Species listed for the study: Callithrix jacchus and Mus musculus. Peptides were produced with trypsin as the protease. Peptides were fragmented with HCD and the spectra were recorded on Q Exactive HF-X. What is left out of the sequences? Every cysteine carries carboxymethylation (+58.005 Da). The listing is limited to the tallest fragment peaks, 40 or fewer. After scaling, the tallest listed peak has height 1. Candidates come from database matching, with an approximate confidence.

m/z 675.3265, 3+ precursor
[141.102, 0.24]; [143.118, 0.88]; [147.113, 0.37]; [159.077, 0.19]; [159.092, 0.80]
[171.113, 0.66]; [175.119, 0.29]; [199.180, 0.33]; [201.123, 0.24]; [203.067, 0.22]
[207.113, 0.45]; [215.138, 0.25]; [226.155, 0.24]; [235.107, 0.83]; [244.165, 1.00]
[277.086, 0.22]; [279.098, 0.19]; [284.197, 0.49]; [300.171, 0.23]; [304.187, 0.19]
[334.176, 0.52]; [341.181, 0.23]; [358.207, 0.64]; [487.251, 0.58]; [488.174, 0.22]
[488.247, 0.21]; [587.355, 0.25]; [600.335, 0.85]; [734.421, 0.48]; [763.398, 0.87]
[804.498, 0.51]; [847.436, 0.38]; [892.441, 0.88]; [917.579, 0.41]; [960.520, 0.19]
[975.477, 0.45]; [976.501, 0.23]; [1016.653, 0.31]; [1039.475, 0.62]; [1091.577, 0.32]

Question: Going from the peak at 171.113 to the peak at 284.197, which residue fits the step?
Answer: The observed gap, 113.084, agrees with the residue mass of leucine or isoleucine (L/I), 113.084.

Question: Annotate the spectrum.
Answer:
y1 +K	147.113
y2 +P	244.165
y3 +N	358.207
y4 +E	487.251
y5 +L	600.335
y6 +Y	763.398
y7 +E	892.441
y8 +M[Oxidation]	1039.475
b2 +GI	171.113
b3 +I	284.197
y2-H2O	226.155
y3-NH3	341.181
y8-CH4SO	975.477
a2	143.118
int(TL)	215.138
int(M[Oxidation]E)	277.086
int(IW)	300.171
int(WGED)	488.174
imm(W)	159.092

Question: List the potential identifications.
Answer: GIIWGEDTLM[Oxidation]EYLENPK
Match confidence: very strong, 99%

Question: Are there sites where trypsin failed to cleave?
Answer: Missed cleavages: none.